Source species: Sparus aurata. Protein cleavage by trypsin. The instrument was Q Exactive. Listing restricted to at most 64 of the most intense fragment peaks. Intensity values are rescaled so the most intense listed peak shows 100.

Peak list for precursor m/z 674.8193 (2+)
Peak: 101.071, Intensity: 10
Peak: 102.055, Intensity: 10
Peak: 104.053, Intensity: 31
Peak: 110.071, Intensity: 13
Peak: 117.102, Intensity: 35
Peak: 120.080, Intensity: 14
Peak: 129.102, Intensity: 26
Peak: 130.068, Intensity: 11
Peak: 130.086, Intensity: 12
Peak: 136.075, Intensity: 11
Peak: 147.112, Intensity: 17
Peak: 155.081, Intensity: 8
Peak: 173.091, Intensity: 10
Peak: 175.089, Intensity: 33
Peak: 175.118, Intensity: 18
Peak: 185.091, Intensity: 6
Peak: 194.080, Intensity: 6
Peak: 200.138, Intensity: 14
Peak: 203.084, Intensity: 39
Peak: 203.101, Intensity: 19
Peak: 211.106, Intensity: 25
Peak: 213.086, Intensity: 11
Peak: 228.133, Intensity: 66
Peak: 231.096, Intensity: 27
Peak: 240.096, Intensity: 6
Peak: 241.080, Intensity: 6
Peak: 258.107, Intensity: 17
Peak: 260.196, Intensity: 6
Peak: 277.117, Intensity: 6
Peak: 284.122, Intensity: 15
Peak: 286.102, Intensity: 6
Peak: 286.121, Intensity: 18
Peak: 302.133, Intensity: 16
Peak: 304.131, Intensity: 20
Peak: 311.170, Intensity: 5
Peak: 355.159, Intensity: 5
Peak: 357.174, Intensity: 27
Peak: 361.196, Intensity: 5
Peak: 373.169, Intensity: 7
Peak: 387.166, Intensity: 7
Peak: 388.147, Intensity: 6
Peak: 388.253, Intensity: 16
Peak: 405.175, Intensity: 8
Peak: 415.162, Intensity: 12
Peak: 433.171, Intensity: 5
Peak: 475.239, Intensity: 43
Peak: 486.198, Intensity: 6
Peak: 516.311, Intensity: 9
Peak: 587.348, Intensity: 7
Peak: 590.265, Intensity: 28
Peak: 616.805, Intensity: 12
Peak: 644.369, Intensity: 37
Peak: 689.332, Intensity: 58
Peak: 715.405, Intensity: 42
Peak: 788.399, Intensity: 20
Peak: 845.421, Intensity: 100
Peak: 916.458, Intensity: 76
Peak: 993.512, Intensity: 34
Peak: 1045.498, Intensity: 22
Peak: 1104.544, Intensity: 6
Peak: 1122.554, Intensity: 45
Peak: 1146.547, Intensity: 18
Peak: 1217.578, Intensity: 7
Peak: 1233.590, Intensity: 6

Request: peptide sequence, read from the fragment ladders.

The precursor has m/z 674.8193 and charge 2+, which gives a neutral mass of 1347.624 Da.

y fragments, read from the C-terminus, starting with one water and one proton (19.018):
y1 175.118: +156.100 = R
y2 361.196: +186.078 = W
y3 475.239: +114.043 = N
y4 590.265: +115.026 = D
y5 689.332: +99.067 = V
y6 788.399: +99.067 = V
y7 845.421: +57.022 = G
y8 916.458: +71.037 = A
y9 1045.498: +129.040 = E
y10 1146.547: +101.049 = T
y11 1217.578: +71.031 = A
From the last y ion up to MH+: 131.05 = M

b series (read from the N-terminus; start 1.007, a proton):
b2 203.084: +202.077 = perhaps A + M, or D + S, or T + T (order unknown)
b3 304.131: +101.047 = T
b4 433.171: +129.040 = E

The peptide MATEAGVVDNWR is the match, with a theoretical mass of 1347.624 Da.

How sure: high, 99%
Assignments:
175.12 → y1 +R
361.20 → y2 +W
475.24 → y3 +N
590.27 → y4 +D
689.33 → y5 +V
788.40 → y6 +V
845.42 → y7 +G
916.46 → y8 +A
1045.50 → y9 +E
1146.55 → y10 +T
1217.58 → y11 +A
203.08 → b2 +MA
304.13 → b3 +T
433.17 → b4 +E
286.12 → b3-H2O
415.16 → b4-H2O
486.20 → b5-H2O
175.09 → a2
405.18 → a4
155.08 → internal AT-H2O
173.09 → internal AT
203.10 → internal TE-CO
213.09 → internal TE-H2O
228.13 → internal AGV
231.10 → internal TE
240.10 → internal EAG-H2O
258.11 → internal EAG
284.12 → internal ATE-H2O
302.13 → internal ATE
357.17 → internal EAGV
373.17 → internal ATEA
102.06 → E immonium
104.05 → M immonium